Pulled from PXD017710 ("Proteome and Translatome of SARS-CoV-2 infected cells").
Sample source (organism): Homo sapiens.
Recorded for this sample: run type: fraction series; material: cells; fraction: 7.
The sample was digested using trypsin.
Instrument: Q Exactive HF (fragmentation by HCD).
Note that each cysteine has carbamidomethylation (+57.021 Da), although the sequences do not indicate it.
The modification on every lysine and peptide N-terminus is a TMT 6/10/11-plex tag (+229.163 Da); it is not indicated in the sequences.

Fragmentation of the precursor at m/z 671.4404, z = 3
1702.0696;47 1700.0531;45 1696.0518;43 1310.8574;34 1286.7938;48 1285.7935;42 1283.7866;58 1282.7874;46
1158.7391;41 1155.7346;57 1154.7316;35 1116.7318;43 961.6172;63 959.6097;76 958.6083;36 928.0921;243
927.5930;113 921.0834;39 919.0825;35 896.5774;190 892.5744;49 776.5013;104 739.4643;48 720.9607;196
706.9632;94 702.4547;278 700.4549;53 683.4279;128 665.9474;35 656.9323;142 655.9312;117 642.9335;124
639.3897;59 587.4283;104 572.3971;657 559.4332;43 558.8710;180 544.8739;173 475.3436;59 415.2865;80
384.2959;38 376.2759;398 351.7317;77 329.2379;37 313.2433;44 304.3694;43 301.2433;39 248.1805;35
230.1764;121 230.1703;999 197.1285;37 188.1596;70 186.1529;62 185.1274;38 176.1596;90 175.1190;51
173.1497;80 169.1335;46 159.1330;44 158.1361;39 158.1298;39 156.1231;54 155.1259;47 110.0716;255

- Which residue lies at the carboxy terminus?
  Lysine, i.e. K.

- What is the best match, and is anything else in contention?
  {"KDGKPVQPVK": "99%"}

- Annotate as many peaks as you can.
  whole tag 230.1703 | y(3) 572.3971 | y(1) 376.2759 | b(2) 702.4547 | b(7)²⁺ 720.9607 | y(6) 896.5774 | b(4)²⁺ 558.8710 | b(6)²⁺ 656.9323 | y(4)-NH3 683.4279 | y(8)²⁺ 655.9312 | b(1) 587.4283 | b(2)²⁺ 351.7317 | y(2) 475.3436 | y(4) 700.4549 | b(4) 1116.7318 | a(1) 559.4332 | y(8) 1310.8574

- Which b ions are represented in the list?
  b1, b2, b4, b6 and b7.

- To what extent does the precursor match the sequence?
  The error is +1.4 ppm relative to the theoretical m/z of 671.4395.

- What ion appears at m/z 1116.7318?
  The m/z 1116.7318 peak is b(4), meaning the first 4 residues (KDGK), charge 1+.